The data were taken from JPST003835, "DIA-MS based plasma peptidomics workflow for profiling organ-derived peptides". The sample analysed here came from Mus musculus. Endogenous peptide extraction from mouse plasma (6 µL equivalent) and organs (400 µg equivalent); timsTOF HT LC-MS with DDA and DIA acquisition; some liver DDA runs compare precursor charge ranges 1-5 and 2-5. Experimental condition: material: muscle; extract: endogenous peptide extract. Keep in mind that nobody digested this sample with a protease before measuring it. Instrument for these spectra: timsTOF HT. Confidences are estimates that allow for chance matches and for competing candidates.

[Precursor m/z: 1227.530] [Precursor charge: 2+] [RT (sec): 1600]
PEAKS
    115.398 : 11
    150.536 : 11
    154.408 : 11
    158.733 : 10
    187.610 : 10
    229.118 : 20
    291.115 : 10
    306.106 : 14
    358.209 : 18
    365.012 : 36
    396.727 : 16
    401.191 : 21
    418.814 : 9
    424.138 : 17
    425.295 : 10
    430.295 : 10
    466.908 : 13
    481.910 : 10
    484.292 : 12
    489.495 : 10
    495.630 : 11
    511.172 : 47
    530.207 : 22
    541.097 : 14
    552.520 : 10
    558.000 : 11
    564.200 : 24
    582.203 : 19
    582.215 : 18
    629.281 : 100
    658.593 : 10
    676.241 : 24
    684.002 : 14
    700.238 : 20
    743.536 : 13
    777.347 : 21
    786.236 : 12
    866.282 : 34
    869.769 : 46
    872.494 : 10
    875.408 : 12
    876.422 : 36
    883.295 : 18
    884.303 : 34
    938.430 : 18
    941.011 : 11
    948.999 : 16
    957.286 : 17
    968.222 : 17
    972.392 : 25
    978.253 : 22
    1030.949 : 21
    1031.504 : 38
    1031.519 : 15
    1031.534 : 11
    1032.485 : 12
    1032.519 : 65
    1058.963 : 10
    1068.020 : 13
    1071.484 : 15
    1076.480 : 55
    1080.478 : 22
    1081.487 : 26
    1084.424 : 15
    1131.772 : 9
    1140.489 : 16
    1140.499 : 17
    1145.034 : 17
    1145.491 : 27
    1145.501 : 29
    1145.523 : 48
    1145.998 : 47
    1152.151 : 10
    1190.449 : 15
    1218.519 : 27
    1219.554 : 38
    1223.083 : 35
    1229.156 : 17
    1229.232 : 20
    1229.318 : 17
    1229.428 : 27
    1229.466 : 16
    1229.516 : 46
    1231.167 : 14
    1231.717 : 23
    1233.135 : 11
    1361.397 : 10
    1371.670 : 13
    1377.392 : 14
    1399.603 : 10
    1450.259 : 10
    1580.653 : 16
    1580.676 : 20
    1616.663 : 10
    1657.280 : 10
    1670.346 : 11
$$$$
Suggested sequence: SSEPEVFVRPQDSIGDEASEEM(ox) (99%)
Mods: oxidation on M22
Molecular formula: C101H156N26O43S
Theoretical neutral mass: 2453.0540 Da
Protein match: Seminal vesicle secretory protein 4 (Svs4, P18419)
Organism: Mus musculus
Stretches of unproven order: E3-E5, F7-V8, P10-D12, S13-I14, G15-E17
Peak labels: y3 = 424.138 | y4 = 511.172 | y5 = 582.203 | y8 = 883.295 | y20++ = 1140.499 | b5 = 530.207 | b6 = 629.281 | b8 = 875.408 | b9 = 1031.519 | b12 = 1371.670 | b20++ = 1080.478 | b21++ = 1145.034 | y5-H2O = 564.200 | b20-H2O++ = 1071.484 | prec-H2O++ = 1218.519